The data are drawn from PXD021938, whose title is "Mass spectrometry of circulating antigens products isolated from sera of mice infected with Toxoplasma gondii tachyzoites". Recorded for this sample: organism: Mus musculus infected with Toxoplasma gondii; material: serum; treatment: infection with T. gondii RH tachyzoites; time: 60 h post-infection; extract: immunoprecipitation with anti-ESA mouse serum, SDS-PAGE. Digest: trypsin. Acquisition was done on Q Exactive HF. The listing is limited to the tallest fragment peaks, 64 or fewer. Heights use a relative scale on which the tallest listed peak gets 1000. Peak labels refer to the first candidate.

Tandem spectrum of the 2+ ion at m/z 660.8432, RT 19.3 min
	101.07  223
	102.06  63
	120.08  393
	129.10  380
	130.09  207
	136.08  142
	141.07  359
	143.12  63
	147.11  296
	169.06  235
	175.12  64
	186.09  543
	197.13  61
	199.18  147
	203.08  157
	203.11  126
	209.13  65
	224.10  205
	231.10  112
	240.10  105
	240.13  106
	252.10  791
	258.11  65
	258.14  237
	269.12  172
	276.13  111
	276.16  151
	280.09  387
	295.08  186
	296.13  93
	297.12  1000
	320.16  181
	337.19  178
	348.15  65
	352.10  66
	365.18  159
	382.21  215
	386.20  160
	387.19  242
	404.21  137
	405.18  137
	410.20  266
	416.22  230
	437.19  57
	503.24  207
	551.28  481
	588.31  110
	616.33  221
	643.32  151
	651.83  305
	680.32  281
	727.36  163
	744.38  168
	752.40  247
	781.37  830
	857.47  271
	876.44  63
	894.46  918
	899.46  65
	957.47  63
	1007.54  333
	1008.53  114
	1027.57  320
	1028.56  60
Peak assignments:
  147.11 y1
  276.16 y2
  404.21 y3
  551.28 y4
  680.32 y5
  781.37 y6
  894.46 y7
  1007.54 y8
  186.09 b1
  129.10 y1-H2O
  130.09 y1-NH3
  258.14 y2-H2O
  386.20 y3-H2O
  387.19 y3-NH3
  876.44 y7-H2O
  296.13 b2-H2O
  297.12 b2-NH3
  410.20 b3-NH3
  752.40 b6-H2O
  899.46 b7-H2O
  651.83 parent-H2O²⁺
  231.10 internal TE
  240.10 internal QE-H2O
  258.11 internal QE
  405.18 internal EFQ
  101.07 immonium Q
  102.06 immonium E
  120.08 immonium F
Shortlist:
1. (+57.02)-QQILTEFQEK | 80%
2. another sequence or form | 20%